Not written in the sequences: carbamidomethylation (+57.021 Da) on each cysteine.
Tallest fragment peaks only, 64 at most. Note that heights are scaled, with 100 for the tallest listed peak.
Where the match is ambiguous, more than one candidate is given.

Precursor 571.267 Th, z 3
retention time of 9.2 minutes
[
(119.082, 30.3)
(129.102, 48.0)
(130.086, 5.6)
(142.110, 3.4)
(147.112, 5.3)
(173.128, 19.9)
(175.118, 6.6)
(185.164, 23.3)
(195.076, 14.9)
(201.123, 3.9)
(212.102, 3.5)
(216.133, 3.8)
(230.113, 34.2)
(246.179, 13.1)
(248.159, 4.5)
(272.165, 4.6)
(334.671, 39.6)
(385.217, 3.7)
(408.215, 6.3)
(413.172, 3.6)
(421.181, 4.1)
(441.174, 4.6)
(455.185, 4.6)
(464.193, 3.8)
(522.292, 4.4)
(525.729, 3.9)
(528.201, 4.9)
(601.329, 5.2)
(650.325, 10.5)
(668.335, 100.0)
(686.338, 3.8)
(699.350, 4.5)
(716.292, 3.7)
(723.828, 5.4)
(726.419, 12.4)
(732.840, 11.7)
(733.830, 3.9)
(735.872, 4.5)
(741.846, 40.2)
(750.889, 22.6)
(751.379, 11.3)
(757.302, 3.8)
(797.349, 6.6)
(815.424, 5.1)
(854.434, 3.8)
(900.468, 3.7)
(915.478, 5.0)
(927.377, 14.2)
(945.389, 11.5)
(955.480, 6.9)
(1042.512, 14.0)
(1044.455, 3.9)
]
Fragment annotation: 147.112 is y1 +K; 248.159 is y2 +T; 385.217 is y3 +H; 668.335 is y6 +PGE; 334.671 is y6 2+; 854.434 is y8 +SV; 955.480 is y9 +T; 1042.512 is y10 +S; 741.846 is y14 2+; 230.113 is b2 +TQ; 757.302 is b7; 945.389 is b9 +TS; 1044.455 is b10 +V; 129.102 is y1-H2O; 130.086 is y1-NH3; 650.325 is y6-H2O; 732.840 is y14-H2O 2+; 212.102 is b2-H2O; 927.377 is b9-H2O; 464.193 is b9-H2O 2+; 421.181 is internal-PGEH; 441.174 is internal-SESH
Peptide call: TQSESHSTSVPGEHTK
Match probability: 0.99
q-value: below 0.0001 | Protein match: Oxysterol-binding protein (A0A7M7H4X3) | Location: 18-33 | Species: Nasonia vitripennis | Precursor neutral mass: 1710.779 Da

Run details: The sample was obtained from Nasonia vitripennis. For digestion, trypsin was used. These spectra were measured on Q Exactive HF.